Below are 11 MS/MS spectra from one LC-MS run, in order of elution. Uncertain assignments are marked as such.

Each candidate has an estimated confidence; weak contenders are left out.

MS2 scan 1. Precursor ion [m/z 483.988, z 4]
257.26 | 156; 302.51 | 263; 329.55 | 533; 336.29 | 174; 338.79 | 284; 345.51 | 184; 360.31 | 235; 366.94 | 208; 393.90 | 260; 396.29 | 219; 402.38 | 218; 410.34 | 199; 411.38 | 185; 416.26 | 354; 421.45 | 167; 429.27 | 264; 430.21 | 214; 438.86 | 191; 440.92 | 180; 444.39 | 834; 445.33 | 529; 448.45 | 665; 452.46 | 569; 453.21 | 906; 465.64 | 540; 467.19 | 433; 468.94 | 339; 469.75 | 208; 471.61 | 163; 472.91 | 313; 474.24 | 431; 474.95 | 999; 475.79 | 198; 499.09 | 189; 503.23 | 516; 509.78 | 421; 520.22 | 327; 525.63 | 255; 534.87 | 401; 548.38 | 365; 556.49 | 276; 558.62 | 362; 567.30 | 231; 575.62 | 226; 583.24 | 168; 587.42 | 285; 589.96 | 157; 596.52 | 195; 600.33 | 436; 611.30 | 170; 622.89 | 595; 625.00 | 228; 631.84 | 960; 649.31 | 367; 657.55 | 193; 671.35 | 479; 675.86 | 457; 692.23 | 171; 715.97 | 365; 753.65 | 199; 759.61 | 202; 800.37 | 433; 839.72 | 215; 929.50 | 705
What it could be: {"[+57.0215]-ARGEEAEEVHGAHSAVAR": "30%", "ARGE[+57.0215]EAEEVHGAHSAVAR": "15%", "ARGEE[+57.0215]AEEVHGAHSAVAR": "15%"}
The doubt is over which residue is modified.
Fragment matches, taking the likeliest candidate: 257.26: a2+, 336.29: b6++, 416.26: y4+, 453.21: y9++ or b4-H2O+, 503.23: y5+, 567.30: y11++, 583.24: b5-NH3+ or b10++, 600.33: b5+, 631.84: y12++, 671.35: b6+, 715.97: b13++, 759.61: b14++, 800.37: b7+, 929.50: b8+

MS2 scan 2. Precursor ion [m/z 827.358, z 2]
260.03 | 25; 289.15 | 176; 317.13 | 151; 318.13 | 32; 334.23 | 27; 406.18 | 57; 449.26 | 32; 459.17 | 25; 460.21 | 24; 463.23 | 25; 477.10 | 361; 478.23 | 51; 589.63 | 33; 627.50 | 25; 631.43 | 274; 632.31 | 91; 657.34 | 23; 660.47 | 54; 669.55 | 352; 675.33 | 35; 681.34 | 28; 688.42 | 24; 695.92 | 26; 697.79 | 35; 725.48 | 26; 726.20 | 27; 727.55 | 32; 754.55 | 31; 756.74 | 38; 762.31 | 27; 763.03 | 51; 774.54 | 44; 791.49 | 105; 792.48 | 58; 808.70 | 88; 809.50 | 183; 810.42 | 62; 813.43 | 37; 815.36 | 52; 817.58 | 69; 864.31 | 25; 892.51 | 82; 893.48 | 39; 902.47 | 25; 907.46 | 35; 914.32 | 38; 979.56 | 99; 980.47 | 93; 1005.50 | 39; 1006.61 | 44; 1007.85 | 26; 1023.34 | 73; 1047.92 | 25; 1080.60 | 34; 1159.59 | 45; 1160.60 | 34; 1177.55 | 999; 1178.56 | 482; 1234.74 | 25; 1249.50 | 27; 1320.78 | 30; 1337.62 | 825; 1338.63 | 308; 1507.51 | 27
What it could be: {"[+57.0215]-C[+57.0215]VC[+57.0215]PTSTC[+57.0215]PGASATK": "70%"}
Fragment matches: 289.15: a2+, 317.13: b2+, 406.18: y4+, 449.26: a3+, 459.17: b3-H2O+, 477.10: b3+ or y5+, 631.43: y7+, 632.31: y7+ 13C, 657.34: b5-H2O+, 669.55: y13++, 675.33: b5+, 762.31: b6+, 791.49: y8+, 792.48: y8+ 13C, 892.51: y9+, 893.48: y9+ 13C, 979.56: y10+, 1005.50: b8-H2O+, 1023.34: b8+, 1080.60: y11+, 1177.55: y12+, 1178.56: y12+ 13C, 1337.62: y13+, 1338.63: y13+ 13C, 1507.51: b14+

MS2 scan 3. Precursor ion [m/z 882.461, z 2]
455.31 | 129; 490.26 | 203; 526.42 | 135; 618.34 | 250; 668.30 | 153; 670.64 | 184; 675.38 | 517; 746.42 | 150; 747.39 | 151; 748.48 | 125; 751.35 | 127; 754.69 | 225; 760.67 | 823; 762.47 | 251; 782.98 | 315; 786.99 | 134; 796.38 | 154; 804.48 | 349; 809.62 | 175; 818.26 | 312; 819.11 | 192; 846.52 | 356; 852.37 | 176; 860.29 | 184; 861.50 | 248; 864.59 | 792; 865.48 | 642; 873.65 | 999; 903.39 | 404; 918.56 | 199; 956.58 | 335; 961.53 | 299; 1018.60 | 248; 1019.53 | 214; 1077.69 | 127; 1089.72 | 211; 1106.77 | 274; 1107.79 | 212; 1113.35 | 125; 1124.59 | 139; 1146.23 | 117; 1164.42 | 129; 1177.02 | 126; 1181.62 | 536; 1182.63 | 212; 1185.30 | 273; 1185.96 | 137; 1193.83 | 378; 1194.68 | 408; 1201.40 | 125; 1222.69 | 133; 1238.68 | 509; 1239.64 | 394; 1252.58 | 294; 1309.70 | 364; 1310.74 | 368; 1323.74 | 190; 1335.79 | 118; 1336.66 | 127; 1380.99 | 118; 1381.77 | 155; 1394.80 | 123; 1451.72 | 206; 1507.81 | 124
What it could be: {"KALAAAGYDVEK[+57.0215]NNSR": "25%", "KALAAAGYD[+57.0215]VEKNNSR": "5%", "KALAAAGYDVE[+57.0215]KNNSR": "5%"}
The doubt is over which residue is modified.
Fragment matches, taking the likeliest candidate: 455.31: b5+, 490.26: y4+, 526.42: b6+, 675.38: y5+, 746.42: b8+, 782.98: y14++, 804.48: y6+, 861.50: b9+, 873.65: p-H2O++, 903.39: y7+, 1018.60: y8+, 1089.72: b11+, 1181.62: y9+, 1182.63: y9+ 13C, 1238.68: y10+, 1239.64: y10+ 13C, 1309.70: y11+, 1310.74: y11+ 13C, 1451.72: y13+

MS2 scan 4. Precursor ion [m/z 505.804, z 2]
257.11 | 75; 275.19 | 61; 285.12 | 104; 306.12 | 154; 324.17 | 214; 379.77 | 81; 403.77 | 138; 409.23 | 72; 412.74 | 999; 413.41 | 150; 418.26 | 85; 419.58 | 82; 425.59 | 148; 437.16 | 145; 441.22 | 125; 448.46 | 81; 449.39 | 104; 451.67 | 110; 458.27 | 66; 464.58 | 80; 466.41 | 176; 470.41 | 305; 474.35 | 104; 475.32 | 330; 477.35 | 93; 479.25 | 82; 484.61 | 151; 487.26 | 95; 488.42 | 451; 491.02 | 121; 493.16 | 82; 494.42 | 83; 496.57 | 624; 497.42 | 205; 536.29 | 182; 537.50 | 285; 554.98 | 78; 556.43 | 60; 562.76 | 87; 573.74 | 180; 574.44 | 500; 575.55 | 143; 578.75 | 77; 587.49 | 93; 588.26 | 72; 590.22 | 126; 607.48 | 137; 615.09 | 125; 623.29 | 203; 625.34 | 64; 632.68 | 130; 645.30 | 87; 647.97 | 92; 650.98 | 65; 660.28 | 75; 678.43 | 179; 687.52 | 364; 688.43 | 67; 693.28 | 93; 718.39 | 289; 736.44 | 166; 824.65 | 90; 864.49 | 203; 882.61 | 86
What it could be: {"GEHLVSIKK": "99%"}
Fragment matches: 257.11: y2-H2O+, 275.19: y2+, 306.12: b3-H2O+, 324.17: b3+, 409.23: a4+, 412.74: y7++, 437.16: b4+, 458.27: y4-NH3+, 475.32: y4+, 477.35: y8++, 496.57: p-H2O++, 536.29: b5+, 556.43: y5-H2O+, 574.44: y5+, 575.55: y5+ 13C, 623.29: b6+, 687.52: y6+, 688.43: y6+ 13C, 718.39: b7-H2O+, 736.44: b7+, 824.65: y7+, 864.49: b8+

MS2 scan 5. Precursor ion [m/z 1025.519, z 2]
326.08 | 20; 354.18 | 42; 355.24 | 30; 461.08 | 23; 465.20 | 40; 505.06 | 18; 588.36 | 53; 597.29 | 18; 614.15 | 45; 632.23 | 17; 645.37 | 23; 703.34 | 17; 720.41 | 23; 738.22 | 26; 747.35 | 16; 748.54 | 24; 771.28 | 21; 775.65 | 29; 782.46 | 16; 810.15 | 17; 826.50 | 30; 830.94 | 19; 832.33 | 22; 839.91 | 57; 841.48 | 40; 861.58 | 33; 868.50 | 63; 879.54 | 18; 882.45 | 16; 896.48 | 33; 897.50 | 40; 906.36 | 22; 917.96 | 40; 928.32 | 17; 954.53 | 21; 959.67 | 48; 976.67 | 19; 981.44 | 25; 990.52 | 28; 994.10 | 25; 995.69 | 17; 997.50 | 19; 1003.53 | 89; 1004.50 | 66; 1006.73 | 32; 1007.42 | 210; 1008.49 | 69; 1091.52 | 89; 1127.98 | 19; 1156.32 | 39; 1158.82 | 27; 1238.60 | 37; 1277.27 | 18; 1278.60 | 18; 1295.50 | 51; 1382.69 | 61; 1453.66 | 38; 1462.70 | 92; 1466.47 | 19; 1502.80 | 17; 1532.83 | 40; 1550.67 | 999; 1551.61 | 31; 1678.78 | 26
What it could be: none found

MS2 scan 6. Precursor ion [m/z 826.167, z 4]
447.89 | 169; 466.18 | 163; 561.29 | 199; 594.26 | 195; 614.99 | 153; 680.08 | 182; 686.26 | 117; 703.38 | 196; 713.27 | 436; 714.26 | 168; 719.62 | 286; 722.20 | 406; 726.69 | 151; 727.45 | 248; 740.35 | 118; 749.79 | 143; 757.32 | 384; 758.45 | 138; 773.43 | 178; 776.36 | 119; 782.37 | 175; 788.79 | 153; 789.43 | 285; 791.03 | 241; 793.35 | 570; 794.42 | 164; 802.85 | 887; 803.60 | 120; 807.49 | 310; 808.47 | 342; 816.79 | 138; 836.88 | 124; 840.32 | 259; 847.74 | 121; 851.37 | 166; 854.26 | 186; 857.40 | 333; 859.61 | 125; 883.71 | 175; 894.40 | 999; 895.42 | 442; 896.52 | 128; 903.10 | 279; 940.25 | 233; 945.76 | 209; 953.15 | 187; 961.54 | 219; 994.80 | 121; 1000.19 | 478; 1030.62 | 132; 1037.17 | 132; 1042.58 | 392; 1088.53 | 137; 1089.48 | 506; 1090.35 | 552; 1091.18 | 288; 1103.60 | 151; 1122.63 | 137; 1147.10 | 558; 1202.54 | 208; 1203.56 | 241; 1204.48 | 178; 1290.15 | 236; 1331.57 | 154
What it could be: {"RQGGQADPLQKEELQSGVDAANITAQQYQR via the M+2 peak": "98%"}
Fragment matches: 447.89: y7++, 466.18: y3+, 561.29: y9++, 594.26: y4+, 713.27: b7+, 714.26: b7+ 13C, 719.62: b13++, 722.20: y5+, 776.36: y6-NH3+ or b14++, 793.35: y6+, 794.42: y6+ 13C, 840.32: b15++, 883.71: b16++, 894.40: y7+, 895.42: y7+ 13C, 903.10: b17-H2O++ or b26+++, 961.54: b18++, 1090.35: b21++, 1103.60: y9-H2O+, 1147.10: b22++, 1203.56: b23++

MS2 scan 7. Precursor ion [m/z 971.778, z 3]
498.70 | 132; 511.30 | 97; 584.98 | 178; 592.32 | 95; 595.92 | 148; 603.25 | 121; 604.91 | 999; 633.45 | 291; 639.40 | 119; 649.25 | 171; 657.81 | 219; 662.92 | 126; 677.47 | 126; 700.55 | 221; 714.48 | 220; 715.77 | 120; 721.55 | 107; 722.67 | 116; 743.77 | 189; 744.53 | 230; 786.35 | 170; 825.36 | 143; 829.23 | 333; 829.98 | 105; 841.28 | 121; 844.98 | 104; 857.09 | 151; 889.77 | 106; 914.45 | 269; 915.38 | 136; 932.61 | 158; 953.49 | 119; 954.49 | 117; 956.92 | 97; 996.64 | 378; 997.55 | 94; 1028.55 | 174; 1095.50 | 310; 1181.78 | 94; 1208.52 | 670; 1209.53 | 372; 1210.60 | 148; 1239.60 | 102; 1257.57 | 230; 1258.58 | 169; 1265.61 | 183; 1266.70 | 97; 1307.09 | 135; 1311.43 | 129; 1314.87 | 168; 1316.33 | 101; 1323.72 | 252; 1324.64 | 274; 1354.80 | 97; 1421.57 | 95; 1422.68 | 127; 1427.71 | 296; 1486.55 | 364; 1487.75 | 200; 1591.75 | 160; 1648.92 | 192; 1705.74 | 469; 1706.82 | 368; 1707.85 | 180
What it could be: {"[+57.0215]-ARPEGAFQNNDGLYDPDC[+57.0215]DEKGLFK": "65%"}
Fragment matches: 498.70: y8++, 511.30: b4+, 592.32: y5+, 604.91: y10++, 639.40: b6+, 657.81: b12++, 714.48: b13++, 721.55: y6+, 743.77: y12++, 786.35: b7+, 829.23: y14++, 914.45: b8+, 915.38: b8+ 13C, 996.64: y8+, 997.55: y8+ 13C, 1028.55: b9+, 1208.52: y10+, 1209.53: y10+ 13C, 1239.60: b11-H2O+, 1257.57: b11+, 1258.58: b11+ 13C, 1323.72: y11+, 1427.71: b13+, 1486.55: y12+, 1705.74: b15+, 1706.82: b15+ 13C

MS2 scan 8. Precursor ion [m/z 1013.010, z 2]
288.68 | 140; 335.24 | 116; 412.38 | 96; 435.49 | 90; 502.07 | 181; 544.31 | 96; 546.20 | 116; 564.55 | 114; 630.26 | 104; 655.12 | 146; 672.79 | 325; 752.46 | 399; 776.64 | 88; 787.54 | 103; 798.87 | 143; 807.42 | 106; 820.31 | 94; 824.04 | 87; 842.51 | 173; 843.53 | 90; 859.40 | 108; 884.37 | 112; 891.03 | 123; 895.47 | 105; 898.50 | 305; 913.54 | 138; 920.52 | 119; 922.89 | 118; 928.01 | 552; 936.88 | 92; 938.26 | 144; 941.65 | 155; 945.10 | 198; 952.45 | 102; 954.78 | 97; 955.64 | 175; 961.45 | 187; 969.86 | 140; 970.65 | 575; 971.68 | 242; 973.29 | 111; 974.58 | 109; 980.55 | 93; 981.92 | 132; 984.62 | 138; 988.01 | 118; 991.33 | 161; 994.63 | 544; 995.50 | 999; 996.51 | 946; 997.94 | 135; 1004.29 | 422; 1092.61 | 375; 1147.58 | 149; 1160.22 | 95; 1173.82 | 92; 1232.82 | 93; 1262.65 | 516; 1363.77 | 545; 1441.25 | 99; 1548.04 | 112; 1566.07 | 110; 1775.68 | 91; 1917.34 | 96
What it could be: {"NTFAEVTGLSPGVTYH[+57.0215]FK": "35%"}
Fragment matches: 335.24: a3+, 546.20: b5-NH3+, 752.46: y5+, 820.31: b8+, 1004.29: p-H2O++, 1092.61: y9+, 1262.65: y11+, 1363.77: y12+

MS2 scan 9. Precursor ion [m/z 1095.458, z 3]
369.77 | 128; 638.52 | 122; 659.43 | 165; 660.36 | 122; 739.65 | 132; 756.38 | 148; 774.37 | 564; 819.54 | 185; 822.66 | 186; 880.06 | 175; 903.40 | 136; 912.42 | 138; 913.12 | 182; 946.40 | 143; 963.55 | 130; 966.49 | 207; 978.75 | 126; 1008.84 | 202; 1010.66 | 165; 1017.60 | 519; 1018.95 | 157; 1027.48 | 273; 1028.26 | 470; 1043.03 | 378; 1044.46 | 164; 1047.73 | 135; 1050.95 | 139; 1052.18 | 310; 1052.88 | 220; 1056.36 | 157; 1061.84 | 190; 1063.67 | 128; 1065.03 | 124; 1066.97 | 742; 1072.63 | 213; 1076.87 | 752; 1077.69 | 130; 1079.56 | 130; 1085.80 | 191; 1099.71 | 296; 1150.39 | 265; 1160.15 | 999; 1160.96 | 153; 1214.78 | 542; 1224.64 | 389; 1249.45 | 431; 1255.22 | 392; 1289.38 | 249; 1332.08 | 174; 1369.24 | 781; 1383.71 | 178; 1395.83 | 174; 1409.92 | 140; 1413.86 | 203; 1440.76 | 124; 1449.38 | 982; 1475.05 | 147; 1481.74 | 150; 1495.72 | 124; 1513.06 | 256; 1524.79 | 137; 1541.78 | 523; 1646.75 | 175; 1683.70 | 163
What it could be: {"VTGQC[+57.0215]C[+57.0215]EEWVC[+57.0215]DDDDAKDPLDDGDGLLGK via the M+2 peak": "99%"}
Fragment matches: 659.43: y7+, 774.37: y8+, 822.66: y16++, 880.06: y17++, 946.40: b8-H2O+, 966.49: y25+++, 1017.60: y19++, 1028.26: y27+++, 1066.97: y20++, 1099.71: y11+, 1150.39: b9+, 1160.15: y21++, 1214.78: y12+, 1224.64: y22++, 1249.45: b10+, 1255.22: b21++, 1289.38: y23++, 1332.08: b23-H2O++, 1369.24: y24++, 1413.86: y14+, 1449.38: y25++, 1513.06: y26++, 1524.79: b12+, 1541.78: y27++

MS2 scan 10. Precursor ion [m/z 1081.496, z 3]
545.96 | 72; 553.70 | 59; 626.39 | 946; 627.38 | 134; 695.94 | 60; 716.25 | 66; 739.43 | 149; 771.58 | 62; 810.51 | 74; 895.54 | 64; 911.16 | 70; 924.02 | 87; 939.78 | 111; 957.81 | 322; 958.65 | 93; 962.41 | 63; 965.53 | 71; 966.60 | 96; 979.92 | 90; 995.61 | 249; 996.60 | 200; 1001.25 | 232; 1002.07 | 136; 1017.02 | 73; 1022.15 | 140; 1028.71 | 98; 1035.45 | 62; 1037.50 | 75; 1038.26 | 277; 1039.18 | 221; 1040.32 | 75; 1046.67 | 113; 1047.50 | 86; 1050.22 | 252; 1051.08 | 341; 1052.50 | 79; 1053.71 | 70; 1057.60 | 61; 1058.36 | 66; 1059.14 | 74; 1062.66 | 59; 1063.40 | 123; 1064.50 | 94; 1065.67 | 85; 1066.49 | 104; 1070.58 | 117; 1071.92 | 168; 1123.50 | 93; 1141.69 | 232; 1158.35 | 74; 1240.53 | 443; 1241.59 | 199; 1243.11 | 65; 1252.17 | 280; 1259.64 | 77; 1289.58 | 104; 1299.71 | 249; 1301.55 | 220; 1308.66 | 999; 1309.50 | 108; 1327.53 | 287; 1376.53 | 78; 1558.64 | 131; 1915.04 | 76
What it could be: {"GVHSC[+57.0215]QQC[+57.0215]LAVSPVC[+57.0215]AWC[+57.0215]SDEALPLGSPR via the M+1 peak": "90%"}
Fragment matches: 626.39: y6+, 627.38: y6+ 13C, 739.43: y7+, 810.51: y8+, 939.78: y9+, 957.81: y17++, 1001.25: y18++, 1037.50: y10-NH3+, 1051.08: y19++ or b18++, 1052.50: b9-H2O+, 1070.58: b9+, 1123.50: b10-H2O+ or y11-H2O+, 1141.69: y11+, 1240.53: b11+, 1241.59: b11+ 13C, 1243.11: b22-H2O++, 1252.17: b22++, 1299.71: b23-H2O++ or a12+, 1301.55: y12+, 1308.66: b23++, 1327.53: b12+, 1558.64: y14+, 1915.04: y17+

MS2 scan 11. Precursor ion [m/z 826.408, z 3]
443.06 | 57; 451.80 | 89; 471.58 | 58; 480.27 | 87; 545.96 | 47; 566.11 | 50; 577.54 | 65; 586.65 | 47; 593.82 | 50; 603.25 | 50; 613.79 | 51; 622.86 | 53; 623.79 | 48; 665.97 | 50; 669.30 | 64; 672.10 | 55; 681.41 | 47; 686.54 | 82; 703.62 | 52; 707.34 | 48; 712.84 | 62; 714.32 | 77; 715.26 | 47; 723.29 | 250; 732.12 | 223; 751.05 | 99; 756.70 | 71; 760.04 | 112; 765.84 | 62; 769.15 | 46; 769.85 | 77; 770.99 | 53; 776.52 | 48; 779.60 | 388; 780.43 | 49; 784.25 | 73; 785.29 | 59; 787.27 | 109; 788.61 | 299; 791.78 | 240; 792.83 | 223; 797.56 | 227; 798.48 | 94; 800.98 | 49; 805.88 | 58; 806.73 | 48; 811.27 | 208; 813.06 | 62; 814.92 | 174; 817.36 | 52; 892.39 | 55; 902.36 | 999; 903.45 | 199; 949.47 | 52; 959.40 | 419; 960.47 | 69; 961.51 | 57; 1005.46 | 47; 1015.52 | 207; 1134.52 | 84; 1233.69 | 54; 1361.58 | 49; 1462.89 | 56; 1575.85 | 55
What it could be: {"K[+57.0215]DEFPFALEVQTLPQTC[+57.0215]DGPK": "15%", "[+57.0215]-KDEFPFALEVQTLPQTC[+57.0215]DGPK": "10%", "KD[+57.0215]EFPFALEVQTLPQTC[+57.0215]DGPK": "10%", "KDE[+57.0215]FPFALEVQTLPQTC[+57.0215]DGPK": "5%"}
The doubt is over which residue is modified.
Fragment matches, taking the likeliest candidate: 451.80: y8++, 622.86: y11++, 681.41: b11++, 723.29: b12-NH3++ or b12-H2O++, 732.12: b12++, 779.60: b13-H2O++, 787.27: y7-H2O+, 788.61: b13++, 892.39: b7+, 902.36: y8+, 903.45: y8+ 13C, 1005.46: b8+, 1015.52: y9+, 1134.52: b9+, 1233.69: b10+, 1361.58: b11+, 1462.89: b12+, 1575.85: b13+

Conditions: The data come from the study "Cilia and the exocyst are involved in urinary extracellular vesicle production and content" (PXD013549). The sample was sourced from Canis lupus familiaris. Conditions of this sample: strain: MDCK; material: extracellular vesicles from conditioned medium; medium: MEM with 5% exosome-depleted FBS; extract: ultracentrifugation pellet, tryptic digest. Peptides were produced with trypsin as the protease. Note that the instrument was LTQ Orbitrap Elite. Fragment m/z values are accurate only to about 0.5.